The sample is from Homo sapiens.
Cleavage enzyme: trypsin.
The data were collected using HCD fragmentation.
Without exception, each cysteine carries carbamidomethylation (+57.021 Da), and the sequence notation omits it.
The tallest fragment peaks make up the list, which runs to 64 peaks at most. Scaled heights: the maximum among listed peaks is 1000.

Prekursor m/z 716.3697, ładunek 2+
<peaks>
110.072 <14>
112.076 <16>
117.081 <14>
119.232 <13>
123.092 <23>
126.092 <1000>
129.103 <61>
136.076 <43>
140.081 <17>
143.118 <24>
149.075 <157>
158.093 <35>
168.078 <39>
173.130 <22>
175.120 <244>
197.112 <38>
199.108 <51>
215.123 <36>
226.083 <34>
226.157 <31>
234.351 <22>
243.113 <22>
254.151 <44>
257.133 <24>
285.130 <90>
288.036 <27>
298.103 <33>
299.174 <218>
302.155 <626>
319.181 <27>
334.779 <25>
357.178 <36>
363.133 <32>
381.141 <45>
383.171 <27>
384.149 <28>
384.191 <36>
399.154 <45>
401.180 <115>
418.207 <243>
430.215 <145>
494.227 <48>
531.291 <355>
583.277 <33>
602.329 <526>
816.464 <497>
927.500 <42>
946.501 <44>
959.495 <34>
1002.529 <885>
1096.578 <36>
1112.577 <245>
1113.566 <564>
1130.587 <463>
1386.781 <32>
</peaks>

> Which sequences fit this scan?
#1 [Acetyl]-MKQGETLALNER | 98%

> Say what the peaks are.
158.093: y1-NH3
175.120: y1
285.130: b2-NH3
299.174: internal ALN
302.155: b2
357.178: internal LNE
401.180: y3-NH3
418.207: y3
430.215: b3
531.291: y4
602.329: y5
816.464: y7
927.500: y8-H2O
1002.529: y9
1112.577: y10-H2O
1113.566: y10-NH3
1130.587: y10

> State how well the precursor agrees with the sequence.
Taking 716.3667 as the calculated m/z, the error equals +4.2 ppm.